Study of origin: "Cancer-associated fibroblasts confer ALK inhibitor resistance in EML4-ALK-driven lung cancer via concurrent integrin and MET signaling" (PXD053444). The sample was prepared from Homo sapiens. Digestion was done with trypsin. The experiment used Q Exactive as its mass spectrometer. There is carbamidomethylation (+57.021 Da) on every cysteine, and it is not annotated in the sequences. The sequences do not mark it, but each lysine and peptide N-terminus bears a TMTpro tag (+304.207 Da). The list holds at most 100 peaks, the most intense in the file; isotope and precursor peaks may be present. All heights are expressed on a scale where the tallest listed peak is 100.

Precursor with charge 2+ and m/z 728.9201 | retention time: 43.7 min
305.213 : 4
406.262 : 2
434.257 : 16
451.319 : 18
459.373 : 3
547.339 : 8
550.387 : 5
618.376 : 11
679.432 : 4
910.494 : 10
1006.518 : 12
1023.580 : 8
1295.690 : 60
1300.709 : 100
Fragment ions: y1 451.319 | b1 434.257 | b6 1006.518 | b3 618.376 | y5 910.494 | y6 1023.580 | b2 547.339 | y2 550.387 | y3 679.432 | cleaved tag 305.213 | a1 406.262
Matches: {"ELACEVK": "very strong"}
Mods: only the fixed ones; Formula: C51[13C]14H111N11[15N]4O19S; Precursor error: +0.3 ppm; Protein: Myosin-10 (MYH10, P35580); Residues: 1235-1241; Measured neutral mass: 1455.826 Da